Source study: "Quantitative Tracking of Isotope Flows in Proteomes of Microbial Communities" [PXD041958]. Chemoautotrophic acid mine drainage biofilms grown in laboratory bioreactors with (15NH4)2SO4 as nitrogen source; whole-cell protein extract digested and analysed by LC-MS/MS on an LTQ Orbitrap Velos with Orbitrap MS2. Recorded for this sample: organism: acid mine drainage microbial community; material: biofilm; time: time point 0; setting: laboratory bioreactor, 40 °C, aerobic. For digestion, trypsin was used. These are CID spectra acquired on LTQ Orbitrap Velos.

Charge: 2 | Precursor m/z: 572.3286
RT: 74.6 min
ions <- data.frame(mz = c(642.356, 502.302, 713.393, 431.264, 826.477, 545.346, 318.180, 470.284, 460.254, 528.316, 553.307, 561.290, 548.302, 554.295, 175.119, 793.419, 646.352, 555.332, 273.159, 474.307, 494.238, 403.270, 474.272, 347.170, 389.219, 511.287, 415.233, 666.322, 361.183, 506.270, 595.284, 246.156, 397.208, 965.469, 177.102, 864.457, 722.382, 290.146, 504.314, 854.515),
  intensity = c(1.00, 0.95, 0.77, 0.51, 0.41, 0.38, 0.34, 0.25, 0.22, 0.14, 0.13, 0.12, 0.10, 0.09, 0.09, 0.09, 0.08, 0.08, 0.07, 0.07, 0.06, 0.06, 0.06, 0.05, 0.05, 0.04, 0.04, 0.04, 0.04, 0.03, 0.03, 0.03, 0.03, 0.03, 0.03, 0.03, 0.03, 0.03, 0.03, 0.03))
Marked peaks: y(1) 175.119, a(2) 177.102, y(2) 290.146, b(3) 318.180, y(3) 361.183, internal PIAD 397.208, a(4) 403.270, b(4) 431.264, y(9)++ 470.284, a(5) 474.307, b(5) 502.302, y(5)-H2O 553.307, y(5)-NH3 554.295, b(6)-H2O 555.332, y(6) 642.356, y(7) 713.393, y(8) 826.477, b(9) 854.515
Top candidate: GFILAAPIADR (prob. 0.99)
Mods: none
Elemental formula: C53H86N14O14
Monoisotopic mass: 1142.6448 Da
Matched intensity: 74%
Backbone bonds with an ion: 7 of 10
Neutral mass: 1142.643 Da